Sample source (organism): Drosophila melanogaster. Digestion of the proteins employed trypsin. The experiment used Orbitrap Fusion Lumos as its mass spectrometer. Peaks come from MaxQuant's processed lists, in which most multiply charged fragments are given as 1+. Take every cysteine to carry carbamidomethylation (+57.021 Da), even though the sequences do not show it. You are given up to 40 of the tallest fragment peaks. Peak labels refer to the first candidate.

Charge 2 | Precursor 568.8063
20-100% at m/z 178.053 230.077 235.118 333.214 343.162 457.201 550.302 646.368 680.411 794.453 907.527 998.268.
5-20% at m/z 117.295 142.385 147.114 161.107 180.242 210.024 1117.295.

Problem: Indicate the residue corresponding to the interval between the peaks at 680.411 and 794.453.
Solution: The interval measures 114.042 and matches asparagine (N), residue mass 114.043.

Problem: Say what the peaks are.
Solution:
y1 147.114
y3 333.214
y6 680.411
y7 794.453
y8 907.527
b3 230.077
b4 343.162
b5 457.201
y5-NH3 550.302
internal PH 235.118

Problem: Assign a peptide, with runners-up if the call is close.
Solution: DGGLNIPHSVK, confident

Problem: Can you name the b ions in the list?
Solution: b3, b4 and b5.